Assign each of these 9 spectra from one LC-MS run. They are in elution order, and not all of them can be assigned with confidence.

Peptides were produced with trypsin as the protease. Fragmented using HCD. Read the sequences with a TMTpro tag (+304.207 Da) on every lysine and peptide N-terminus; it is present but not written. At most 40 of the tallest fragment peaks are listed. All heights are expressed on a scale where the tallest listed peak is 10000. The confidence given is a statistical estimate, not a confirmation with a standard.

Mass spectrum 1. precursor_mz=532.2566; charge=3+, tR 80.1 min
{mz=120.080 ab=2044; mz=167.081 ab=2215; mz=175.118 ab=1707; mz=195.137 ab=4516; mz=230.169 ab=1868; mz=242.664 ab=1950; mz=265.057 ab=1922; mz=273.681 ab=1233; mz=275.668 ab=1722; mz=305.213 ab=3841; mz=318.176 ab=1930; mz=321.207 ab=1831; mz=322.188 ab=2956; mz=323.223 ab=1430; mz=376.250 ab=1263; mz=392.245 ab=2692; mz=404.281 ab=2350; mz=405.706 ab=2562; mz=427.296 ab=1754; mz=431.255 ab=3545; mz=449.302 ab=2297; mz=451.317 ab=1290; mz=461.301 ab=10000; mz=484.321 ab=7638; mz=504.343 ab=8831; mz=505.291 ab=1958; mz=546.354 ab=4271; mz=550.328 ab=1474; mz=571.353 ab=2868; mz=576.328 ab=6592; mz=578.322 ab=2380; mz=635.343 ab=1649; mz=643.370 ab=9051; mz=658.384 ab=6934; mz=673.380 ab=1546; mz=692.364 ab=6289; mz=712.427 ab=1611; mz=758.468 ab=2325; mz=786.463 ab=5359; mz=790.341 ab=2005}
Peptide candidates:
1. S(+79.97)GFGGM(+15.99)SSPVIR (toss-up, 60%)
Ion assignments: 175.118 = y1+, 484.321 = y4+, 242.664 = y4++, 571.353 = y5+, 658.384 = y6+, 790.341 = b5+, 431.255 = b2-H3PO4+, 578.322 = b3-H3PO4+, 635.343 = b4-H3PO4+, 692.364 = b5-H3PO4+, 120.080 = immonium F, 305.213 = cleaved tag

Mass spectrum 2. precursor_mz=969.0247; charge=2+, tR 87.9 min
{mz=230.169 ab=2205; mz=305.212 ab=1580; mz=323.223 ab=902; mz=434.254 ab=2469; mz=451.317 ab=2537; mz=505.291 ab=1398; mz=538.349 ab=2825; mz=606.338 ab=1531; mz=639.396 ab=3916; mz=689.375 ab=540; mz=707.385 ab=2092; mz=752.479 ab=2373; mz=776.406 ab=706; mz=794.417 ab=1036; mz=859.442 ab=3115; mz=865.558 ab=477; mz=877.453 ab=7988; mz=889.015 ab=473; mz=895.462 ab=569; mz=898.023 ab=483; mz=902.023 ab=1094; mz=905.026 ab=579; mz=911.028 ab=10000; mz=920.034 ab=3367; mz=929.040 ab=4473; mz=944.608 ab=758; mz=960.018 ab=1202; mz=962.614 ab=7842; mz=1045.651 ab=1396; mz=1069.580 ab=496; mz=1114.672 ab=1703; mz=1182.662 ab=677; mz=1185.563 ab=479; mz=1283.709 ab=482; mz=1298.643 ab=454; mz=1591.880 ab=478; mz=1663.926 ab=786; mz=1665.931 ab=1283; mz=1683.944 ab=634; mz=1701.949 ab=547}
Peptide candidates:
1. EATTST(+79.97)PLLTSK (near certain, 99%)
Ion assignments: 451.317 = y1+, 538.349 = y2+, 639.396 = y3+, 752.479 = y4+, 865.558 = y5+, 962.614 = y6+, 434.254 = b1+, 505.291 = b2+, 606.338 = b3+, 707.385 = b4+, 794.417 = b5+, 1185.563 = b8+, 1298.643 = b9+, 944.608 = y6-H2O+, 1045.651 = y7-H3PO4+, 689.375 = b4-H2O+, 776.406 = b5-H2O+, 877.453 = b6-H3PO4+, 920.034 = precursor-H3PO4++, 960.018 = precursor-H2O++, 305.212 = cleaved tag

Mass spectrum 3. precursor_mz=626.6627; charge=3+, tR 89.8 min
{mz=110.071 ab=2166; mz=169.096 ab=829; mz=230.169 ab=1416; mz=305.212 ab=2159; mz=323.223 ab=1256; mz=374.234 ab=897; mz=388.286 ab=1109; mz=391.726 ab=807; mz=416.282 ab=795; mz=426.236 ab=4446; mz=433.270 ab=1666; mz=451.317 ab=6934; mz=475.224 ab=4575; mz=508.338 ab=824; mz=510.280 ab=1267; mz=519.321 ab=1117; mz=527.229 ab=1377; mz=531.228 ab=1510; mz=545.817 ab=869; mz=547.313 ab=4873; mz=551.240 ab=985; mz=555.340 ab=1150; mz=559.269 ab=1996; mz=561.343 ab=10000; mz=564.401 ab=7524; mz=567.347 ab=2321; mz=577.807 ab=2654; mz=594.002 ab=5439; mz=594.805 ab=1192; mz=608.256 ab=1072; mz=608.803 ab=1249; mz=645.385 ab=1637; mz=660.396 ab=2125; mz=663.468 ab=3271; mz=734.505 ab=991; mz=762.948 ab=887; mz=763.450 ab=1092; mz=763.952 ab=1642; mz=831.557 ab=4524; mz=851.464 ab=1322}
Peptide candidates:
1. S(+79.97)LGTHS(+79.97)PAVLK (likely, 70%)
2. SLGT(+79.97)HS(+79.97)PAVLK (long shot, 25%)
These differ only in where the modification sits.
Ion assignments, taking the likeliest candidate: 451.317 = y1+, 564.401 = y2+, 663.468 = y3+, 734.505 = y4+, 831.557 = y5+, 416.282 = y5++, 608.256 = b8++, 519.321 = y7-H3PO4++, 645.385 = b4-H3PO4+, 391.726 = b5-H3PO4++, 475.224 = b6-H3PO4++, 559.269 = b8-H3PO4++, 608.803 = b9-H3PO4++, 594.002 = precursor-H3PO4+++, 169.096 = int(PA), 110.071 = immonium H, 305.212 = cleaved tag

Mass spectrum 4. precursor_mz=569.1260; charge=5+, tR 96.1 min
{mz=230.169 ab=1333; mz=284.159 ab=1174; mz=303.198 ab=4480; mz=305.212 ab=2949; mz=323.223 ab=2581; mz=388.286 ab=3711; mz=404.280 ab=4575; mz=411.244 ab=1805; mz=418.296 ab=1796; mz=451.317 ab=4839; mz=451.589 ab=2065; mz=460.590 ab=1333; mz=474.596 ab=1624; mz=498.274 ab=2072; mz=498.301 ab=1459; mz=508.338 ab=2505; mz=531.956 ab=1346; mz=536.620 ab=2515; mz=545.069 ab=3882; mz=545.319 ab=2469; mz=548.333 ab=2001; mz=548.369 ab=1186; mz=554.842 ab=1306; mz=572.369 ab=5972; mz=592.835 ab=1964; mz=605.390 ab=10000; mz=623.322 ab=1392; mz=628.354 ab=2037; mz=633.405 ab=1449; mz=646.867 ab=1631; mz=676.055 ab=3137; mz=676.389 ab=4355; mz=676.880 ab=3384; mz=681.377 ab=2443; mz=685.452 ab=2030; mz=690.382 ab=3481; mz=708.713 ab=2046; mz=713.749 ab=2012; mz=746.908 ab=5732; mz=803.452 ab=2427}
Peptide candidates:
1. KEELS(+79.97)DSVDKLPGK (likely, 80%)
2. KEELSDS(+79.97)VDKLPGK (long shot, 15%)
These differ only in where the modification sits.
Ion assignments, taking the likeliest candidate: 451.317 = y1+, 508.338 = y2+, 605.390 = y3+, 303.198 = y3++, 633.405 = y6++, 498.301 = b3++, 554.842 = b4++, 708.713 = b10+++, 646.867 = b6-H3PO4++, 690.382 = b7-H3PO4++, 305.212 = cleaved tag

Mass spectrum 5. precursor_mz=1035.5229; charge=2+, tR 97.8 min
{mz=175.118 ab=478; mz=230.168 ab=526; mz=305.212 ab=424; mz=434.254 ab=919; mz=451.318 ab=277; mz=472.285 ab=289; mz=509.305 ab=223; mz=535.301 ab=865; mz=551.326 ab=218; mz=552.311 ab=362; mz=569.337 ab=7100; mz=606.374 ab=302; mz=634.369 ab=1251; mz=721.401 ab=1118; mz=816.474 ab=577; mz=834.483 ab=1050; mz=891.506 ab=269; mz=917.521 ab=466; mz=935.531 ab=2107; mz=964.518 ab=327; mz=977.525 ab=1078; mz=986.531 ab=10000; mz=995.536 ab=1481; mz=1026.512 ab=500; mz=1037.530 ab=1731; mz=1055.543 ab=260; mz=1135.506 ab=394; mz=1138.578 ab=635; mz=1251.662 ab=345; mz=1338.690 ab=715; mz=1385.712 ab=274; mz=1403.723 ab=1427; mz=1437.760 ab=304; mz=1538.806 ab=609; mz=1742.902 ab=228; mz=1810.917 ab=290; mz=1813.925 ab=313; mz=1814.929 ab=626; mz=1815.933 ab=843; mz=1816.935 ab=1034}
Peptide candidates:
1. ETVSLTPSGSAS(+79.97)PPSLR (very likely, 85%)
2. ETVSLTPSGS(+79.97)ASPPSLR (long shot, 5%)
3. ETVSLTPS(+79.97)GSASPPSLR (long shot, 5%)
These differ only in where the modification sits.
Ion assignments, taking the likeliest candidate: 175.118 = y1+, 472.285 = y4+, 569.337 = y5+, 1135.506 = y11+, 434.254 = b1+, 535.301 = b2+, 634.369 = b3+, 721.401 = b4+, 834.483 = b5+, 935.531 = b6+, 551.326 = y5-H2O+, 552.311 = y5-NH3+, 1037.530 = y11-H3PO4+, 1138.578 = y12-H3PO4+, 1251.662 = y13-H3PO4+, 1338.690 = y14-H3PO4+, 1437.760 = y15-H3PO4+, 1538.806 = y16-H3PO4+, 816.474 = b5-H2O+, 917.521 = b6-H2O+, 1403.723 = b12-H3PO4+, 606.374 = a3+, 986.531 = precursor-H3PO4++, 1026.512 = precursor-H2O++, 305.212 = cleaved tag

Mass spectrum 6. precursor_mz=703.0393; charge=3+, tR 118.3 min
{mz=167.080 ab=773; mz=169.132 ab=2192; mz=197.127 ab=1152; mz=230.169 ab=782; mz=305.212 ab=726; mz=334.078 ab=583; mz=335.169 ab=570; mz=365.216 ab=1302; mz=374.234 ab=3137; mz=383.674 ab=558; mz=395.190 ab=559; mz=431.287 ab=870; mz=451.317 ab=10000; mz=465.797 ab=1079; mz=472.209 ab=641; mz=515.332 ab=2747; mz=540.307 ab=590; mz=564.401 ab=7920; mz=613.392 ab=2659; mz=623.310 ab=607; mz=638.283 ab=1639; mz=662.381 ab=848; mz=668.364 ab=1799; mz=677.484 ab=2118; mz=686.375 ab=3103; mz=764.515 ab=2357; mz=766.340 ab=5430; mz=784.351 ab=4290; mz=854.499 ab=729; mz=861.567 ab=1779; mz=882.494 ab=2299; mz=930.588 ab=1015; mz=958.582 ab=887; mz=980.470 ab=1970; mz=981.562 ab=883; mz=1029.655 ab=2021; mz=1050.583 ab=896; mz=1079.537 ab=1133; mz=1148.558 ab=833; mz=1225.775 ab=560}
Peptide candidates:
1. S(+79.97)PSQPVVS(+79.97)PSLIK (near certain, 99%)
Ion assignments: 451.317 = y1+, 564.401 = y2+, 677.484 = y3+, 764.515 = y4+, 861.567 = y5+, 431.287 = y5++, 662.381 = y9++, 472.209 = b1+, 784.351 = b4+, 980.470 = b6+, 1079.537 = b7+, 930.588 = y6-H3PO4+, 465.797 = y6-H3PO4++, 1029.655 = y7-H3PO4+, 515.332 = y7-H3PO4++, 1225.775 = y9-H3PO4+, 613.392 = y9-H3PO4++, 638.283 = b3-H2O+, 686.375 = b4-H3PO4+, 766.340 = b4-H2O+, 882.494 = b6-H3PO4+, 981.562 = b7-H3PO4+, 1148.558 = b8-H3PO4+, 169.132 = int(PV-CO), 197.127 = int(PV), 305.212 = cleaved tag

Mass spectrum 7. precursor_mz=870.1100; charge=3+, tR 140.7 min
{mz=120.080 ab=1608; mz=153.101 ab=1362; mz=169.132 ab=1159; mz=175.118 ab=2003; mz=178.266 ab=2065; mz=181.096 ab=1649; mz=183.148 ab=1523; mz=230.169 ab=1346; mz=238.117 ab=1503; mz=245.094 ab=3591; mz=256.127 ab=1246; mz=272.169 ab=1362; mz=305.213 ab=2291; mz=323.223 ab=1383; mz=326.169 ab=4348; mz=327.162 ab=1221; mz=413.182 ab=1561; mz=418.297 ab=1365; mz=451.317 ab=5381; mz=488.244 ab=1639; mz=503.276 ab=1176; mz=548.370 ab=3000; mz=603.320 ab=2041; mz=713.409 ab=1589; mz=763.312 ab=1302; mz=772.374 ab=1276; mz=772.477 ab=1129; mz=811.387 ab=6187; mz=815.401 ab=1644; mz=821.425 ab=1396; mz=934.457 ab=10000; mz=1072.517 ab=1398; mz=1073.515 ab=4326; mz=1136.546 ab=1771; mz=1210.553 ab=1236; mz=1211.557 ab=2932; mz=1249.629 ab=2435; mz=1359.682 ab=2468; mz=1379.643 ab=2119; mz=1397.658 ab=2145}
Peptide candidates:
1. ES(+79.97)PIPIDIPSAAVPSYVPESR (very likely, 85%)
Ion assignments: 175.118 = y1+, 488.244 = y4+, 934.457 = y8+, 1359.682 = y13+, 811.387 = b4+, 1136.546 = b7+, 1249.629 = b8+, 503.276 = b2-H3PO4+, 713.409 = b4-H3PO4+, 238.117 = int(PSA-H2O), 256.127 = int(PSA), 326.169 = int(PID), 327.162 = int(PSAA), 305.213 = cleaved tag

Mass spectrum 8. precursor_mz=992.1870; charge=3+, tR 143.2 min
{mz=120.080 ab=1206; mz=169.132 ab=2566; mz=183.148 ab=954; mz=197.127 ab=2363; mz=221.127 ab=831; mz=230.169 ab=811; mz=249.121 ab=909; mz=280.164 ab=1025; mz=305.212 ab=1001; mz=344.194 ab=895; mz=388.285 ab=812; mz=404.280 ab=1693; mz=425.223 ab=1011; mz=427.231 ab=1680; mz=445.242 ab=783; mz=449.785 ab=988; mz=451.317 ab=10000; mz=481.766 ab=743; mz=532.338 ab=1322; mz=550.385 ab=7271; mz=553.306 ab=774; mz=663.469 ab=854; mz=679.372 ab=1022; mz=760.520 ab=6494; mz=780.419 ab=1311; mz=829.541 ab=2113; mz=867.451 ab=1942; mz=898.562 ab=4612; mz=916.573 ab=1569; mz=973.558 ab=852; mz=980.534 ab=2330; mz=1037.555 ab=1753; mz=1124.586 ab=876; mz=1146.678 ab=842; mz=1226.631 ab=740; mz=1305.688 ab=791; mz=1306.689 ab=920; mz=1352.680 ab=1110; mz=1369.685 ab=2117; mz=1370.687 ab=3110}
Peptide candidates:
1. VQM(+15.99)TSLGSTGSPVFTFSS(+79.97)PIVK (very likely, 95%)
Ion assignments: 451.317 = y1+, 550.385 = y2+, 663.469 = y3+, 760.520 = y4+, 404.280 = b1+, 532.338 = b2+, 679.372 = b3+, 780.419 = b4+, 867.451 = b5+, 980.534 = b6+, 1037.555 = b7+, 1124.586 = b8+, 1369.685 = b11+, 829.541 = y5-H3PO4+, 916.573 = y6-H3PO4+, 973.558 = b7-CH4SO+, 1305.688 = b11-CH4SO+, 169.132 = int(PV-CO), 197.127 = int(PV), 221.127 = int(FT-CO), 249.121 = int(FT), 344.194 = int(PVF), 445.242 = int(PVFT), 120.080 = immonium F, 305.212 = cleaved tag, 1306.689 = b11-CH4SO+ M+1, 1370.687 = b11+ M+1

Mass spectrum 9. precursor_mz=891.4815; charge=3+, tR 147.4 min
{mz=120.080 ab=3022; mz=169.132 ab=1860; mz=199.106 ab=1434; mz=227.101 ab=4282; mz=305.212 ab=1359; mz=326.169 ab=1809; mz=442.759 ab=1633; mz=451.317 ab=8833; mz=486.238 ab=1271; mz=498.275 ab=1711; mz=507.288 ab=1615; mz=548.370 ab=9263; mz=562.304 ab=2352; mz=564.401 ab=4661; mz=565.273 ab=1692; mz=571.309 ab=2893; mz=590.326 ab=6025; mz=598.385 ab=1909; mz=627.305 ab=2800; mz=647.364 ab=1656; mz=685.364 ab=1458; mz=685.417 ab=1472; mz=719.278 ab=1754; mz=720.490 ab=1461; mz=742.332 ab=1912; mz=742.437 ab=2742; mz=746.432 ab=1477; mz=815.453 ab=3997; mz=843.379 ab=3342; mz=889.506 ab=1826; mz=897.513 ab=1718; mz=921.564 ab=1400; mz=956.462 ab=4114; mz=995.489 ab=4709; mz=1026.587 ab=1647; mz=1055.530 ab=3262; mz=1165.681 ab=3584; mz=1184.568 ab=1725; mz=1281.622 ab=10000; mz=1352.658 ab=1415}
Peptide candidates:
1. AMT(+79.97)PPLPVSTQPFSNGVLK (very likely, 90%)
Ion assignments: 451.317 = y1+, 564.401 = y2+, 720.490 = y4+, 921.564 = y6+, 1165.681 = y8+, 507.288 = b2+, 995.489 = b6+, 590.326 = b3-H3PO4+, 897.513 = b6-H3PO4+, 120.080 = immonium F, 305.212 = cleaved tag